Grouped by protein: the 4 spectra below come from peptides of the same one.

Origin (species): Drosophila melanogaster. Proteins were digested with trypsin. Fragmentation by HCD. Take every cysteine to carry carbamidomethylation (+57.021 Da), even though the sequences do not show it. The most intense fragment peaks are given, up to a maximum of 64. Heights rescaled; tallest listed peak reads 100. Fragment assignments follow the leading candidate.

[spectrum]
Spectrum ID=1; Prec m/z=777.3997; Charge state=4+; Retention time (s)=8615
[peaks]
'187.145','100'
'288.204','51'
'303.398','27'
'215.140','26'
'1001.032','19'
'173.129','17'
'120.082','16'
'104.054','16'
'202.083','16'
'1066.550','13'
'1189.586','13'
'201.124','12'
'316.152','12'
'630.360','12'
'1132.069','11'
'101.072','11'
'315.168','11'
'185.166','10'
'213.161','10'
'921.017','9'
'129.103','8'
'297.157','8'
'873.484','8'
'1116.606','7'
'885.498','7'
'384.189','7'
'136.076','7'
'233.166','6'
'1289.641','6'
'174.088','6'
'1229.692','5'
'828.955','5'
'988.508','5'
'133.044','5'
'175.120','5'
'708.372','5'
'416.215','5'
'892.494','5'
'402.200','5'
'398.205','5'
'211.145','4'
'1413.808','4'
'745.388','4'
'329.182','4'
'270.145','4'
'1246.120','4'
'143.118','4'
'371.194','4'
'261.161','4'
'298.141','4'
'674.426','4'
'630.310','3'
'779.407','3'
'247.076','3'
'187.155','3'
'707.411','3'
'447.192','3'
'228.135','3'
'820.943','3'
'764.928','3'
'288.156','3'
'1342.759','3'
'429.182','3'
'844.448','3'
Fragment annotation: 187.145 -> a2, 288.204 -> y2, 215.140 -> b2, 1001.032 -> y17++, 173.129 -> internal-SL-CO, 104.054 -> imm(M), 202.083 -> internal-NS, 1066.550 -> y18++, 1189.586 -> y20++, 201.124 -> internal-SL, 316.152 -> internal-SLD, 630.360 -> y5, 1132.069 -> y19++, 101.072 -> imm(Q), 315.168 -> internal-LNS, 921.017 -> y16++, 297.157 -> internal-LNS-H2O, 873.484 -> y7, 1116.606 -> y9, 885.498 -> y15++, 1289.641 -> y22++, 174.088 -> internal-NS-CO, 1229.692 -> y10, 828.955 -> y14++, 988.508 -> y8, 133.044 -> imm(C(cam)), 175.120 -> y1, 416.215 -> b4, 402.200 -> internal-NSLS, 398.205 -> b4-H2O, 1413.808 -> y12, 745.388 -> y6, 329.182 -> b3, 270.145 -> internal-SLS-H2O, 1246.120 -> y21++, 298.141 -> internal-SLD-H2O, 247.076 -> internal-DM, 707.411 -> y12++, 447.192 -> internal-SLDM, 228.135 -> internal-LN, 764.928 -> y13++, 288.156 -> internal-SLS, 844.448 -> b8
Putative IDs: {"TLNSLSLDMMCALQDALLKDKDNLDLR": "99%"}

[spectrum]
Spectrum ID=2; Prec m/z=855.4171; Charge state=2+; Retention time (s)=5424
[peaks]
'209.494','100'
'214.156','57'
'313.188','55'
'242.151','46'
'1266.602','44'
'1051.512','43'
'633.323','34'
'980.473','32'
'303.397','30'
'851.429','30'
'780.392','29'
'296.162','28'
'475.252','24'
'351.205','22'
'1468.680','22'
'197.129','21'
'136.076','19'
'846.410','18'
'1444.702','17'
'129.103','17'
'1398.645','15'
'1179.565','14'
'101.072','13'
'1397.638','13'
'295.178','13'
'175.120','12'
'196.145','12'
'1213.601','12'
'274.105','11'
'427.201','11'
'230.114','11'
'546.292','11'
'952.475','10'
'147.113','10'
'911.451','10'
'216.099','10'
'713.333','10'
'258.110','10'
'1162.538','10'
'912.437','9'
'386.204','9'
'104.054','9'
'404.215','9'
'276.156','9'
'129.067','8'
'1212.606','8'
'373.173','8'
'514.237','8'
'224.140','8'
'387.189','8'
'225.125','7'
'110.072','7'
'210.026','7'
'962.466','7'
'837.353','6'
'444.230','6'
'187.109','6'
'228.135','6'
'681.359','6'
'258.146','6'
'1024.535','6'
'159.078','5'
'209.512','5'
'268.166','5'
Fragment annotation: 214.156 -> a2, 313.188 -> b3, 242.151 -> b2, 1266.602 -> y12, 1051.512 -> y10, 633.323 -> y6, 980.473 -> y9, 851.429 -> y8, 780.392 -> y7, 296.162 -> b3-NH3, 475.252 -> y4, 1468.680 -> y14, 846.410 -> p-H2O++, 129.103 -> y1-H2O, 1398.645 -> y13 isotope, 1179.565 -> y11, 101.072 -> a1, 1397.638 -> y13, 295.178 -> b3-H2O, 427.201 -> b4-NH3, 230.114 -> internal-SAA, 546.292 -> y5, 147.113 -> y1, 216.099 -> internal-SQ, 713.333 -> b7-NH3, 258.110 -> internal-QE, 1162.538 -> y11-NH3, 912.437 -> b9-H2O, 386.204 -> y3-H2O, 104.054 -> imm(M), 404.215 -> y3, 276.156 -> y2, 514.237 -> b5-NH3, 224.140 -> b2-H2O, 387.189 -> y3-NH3, 225.125 -> b2-NH3, 962.466 -> y9-H2O, 444.230 -> b4, 258.146 -> y2-H2O, 159.078 -> internal-SA
Putative IDs: {"QLAMSQAEAFSAAQEK": "99%"}

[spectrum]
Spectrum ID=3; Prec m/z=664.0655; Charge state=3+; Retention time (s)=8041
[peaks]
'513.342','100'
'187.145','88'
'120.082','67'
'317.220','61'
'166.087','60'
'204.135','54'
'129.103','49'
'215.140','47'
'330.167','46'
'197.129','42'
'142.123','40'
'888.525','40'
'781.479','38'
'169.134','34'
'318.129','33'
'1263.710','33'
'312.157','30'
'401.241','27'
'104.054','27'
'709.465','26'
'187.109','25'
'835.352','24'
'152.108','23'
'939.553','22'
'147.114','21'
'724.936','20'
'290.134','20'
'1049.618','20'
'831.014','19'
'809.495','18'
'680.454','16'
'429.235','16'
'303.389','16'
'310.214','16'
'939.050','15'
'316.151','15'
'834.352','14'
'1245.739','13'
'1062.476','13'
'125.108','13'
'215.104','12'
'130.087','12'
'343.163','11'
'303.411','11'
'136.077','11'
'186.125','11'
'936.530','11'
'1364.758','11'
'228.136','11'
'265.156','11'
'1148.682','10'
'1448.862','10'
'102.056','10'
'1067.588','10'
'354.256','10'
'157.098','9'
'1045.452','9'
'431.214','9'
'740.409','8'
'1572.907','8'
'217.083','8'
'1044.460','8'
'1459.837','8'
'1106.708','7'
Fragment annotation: 513.342 -> y5, 187.145 -> a2, 317.220 -> y3, 204.135 -> y2, 129.103 -> y1-H2O, 215.140 -> b2, 330.167 -> b3, 197.129 -> b2-H2O, 888.525 -> y16++, 781.479 -> y14++, 1263.710 -> b11-H2O, 312.157 -> b3-H2O, 401.241 -> a4, 709.465 -> y7, 187.109 -> y2-NH3, 939.553 -> y17++ isotope, 147.114 -> y1, 724.936 -> y13++, 831.014 -> y15++, 429.235 -> b4, 310.214 -> internal-LPV, 939.050 -> y17++, 316.151 -> internal-TDV, 215.104 -> internal-DV, 130.087 -> y1-NH3, 343.163 -> internal-IND, 186.125 -> y2-H2O, 228.136 -> internal-IN, 1448.862 -> y13, 217.083 -> internal-TD, 1459.837 -> b13-H2O, 1106.708 -> y10
Putative IDs: {"LTDVINDIQRLPVPVLGK": "99%"}

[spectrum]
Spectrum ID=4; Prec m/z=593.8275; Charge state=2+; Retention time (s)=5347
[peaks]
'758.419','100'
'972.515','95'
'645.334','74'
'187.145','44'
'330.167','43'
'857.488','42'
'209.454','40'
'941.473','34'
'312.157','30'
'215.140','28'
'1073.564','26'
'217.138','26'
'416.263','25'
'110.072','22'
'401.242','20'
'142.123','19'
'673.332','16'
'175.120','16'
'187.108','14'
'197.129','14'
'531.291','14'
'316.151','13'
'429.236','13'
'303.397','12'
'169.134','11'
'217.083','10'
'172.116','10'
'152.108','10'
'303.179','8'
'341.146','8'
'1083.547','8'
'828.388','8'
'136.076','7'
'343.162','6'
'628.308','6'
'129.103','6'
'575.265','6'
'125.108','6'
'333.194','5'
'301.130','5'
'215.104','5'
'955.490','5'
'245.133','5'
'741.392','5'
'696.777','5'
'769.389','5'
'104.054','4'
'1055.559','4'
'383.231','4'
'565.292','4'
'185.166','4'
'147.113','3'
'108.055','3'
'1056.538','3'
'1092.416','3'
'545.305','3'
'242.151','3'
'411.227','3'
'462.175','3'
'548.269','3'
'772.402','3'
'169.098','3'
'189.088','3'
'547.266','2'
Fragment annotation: 758.419 -> y6, 972.515 -> y8, 645.334 -> y5, 187.145 -> a2, 330.167 -> b3, 857.488 -> y7, 312.157 -> b3-H2O, 215.140 -> b2, 1073.564 -> y9, 416.263 -> y3, 401.242 -> a4, 175.120 -> y1, 187.108 -> internal-DV-CO, 197.129 -> b2-H2O, 531.291 -> y4, 316.151 -> internal-TDV, 429.236 -> b4, 217.083 -> internal-TD, 303.179 -> y2, 343.162 -> internal-IND, 628.308 -> y5-NH3, 215.104 -> internal-DV, 955.490 -> y8-NH3, 741.392 -> y6-NH3, 1055.559 -> y9-H2O, 1056.538 -> y9-NH3, 242.151 -> internal-IQ, 411.227 -> b4-H2O, 189.088 -> internal-TD-CO
Putative IDs: {"LTDVINDIQR": "99%"}

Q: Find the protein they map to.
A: Enoyl-CoA hydratase domain-containing protein 3, mitochondrial (Dmel\CG6984, Q7K1C3).

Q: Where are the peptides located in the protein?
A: TLNSLSLDMMCALQDALLKDKDNLDLR (52-78), LTDVINDIQR (112-121), LTDVINDIQRLPVPVLGK (112-129), QLAMSQAEAFSAAQEK (242-257).

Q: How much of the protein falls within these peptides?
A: The covered part amounts to 61 of 285 residues (21%).